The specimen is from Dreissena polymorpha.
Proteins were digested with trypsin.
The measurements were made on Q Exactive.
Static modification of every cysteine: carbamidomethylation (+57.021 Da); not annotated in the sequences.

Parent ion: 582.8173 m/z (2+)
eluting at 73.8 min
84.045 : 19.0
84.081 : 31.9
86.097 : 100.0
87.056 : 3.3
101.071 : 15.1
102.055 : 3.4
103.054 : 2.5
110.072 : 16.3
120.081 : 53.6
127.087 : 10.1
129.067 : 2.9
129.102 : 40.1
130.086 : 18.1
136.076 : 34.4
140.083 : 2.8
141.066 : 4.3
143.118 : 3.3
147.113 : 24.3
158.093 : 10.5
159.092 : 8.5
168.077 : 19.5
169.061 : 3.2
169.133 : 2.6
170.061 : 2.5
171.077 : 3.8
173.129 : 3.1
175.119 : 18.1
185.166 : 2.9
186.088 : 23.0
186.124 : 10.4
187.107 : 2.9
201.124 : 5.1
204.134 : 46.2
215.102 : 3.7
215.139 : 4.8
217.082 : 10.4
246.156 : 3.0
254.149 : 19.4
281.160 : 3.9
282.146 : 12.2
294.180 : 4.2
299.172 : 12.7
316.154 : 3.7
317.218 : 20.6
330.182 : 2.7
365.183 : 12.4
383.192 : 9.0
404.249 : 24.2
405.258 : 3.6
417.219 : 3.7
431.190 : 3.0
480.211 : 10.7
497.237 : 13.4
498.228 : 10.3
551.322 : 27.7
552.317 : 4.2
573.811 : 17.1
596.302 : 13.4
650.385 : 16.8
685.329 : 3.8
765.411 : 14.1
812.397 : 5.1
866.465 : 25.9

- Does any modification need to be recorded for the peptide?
  No modifications to list.

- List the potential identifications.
  QGITDVFSLGK, probability 99%

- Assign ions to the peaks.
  [(84.045, "Q-NH3 immonium"), (84.081, "K-NH3 immonium"), (86.097, "L/I immonium"), (101.071, "a1"), (120.081, "F immonium"), (129.102, "y1-H2O"), (130.086, "y1-NH3"), (147.113, "y1"), (158.093, "a2"), (168.077, "b2-H2O"), (169.061, "b2-NH3"), (173.129, "int. SL-CO"), (186.088, "b2"), (186.124, "y2-H2O"), (187.107, "y2-NH3"), (201.124, "int. SL"), (204.134, "y2"), (215.102, "int. DV"), (215.139, "int. IT"), (217.082, "int. TD"), (281.160, "b3-H2O"), (282.146, "b3-NH3"), (299.172, "b3"), (317.218, "y3"), (383.192, "b4-NH3"), (404.249, "y4"), (497.237, "b5-H2O"), (498.228, "b5-NH3"), (551.322, "y5"), (573.811, "p-H2O²⁺"), (596.302, "b6-H2O"), (650.385, "y6"), (765.411, "y7"), (866.465, "y8")]

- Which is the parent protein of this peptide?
  Uncharacterized protein (DPMN_071150, A0A9D4BPE2), residues 74 to 84.

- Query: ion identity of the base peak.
  m/z 86.097 corresponds to L/I immonium, i.e. the immonium ion of leucine or isoleucine.

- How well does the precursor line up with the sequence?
  Error in ppm: +1.2 (calculated m/z 582.8166).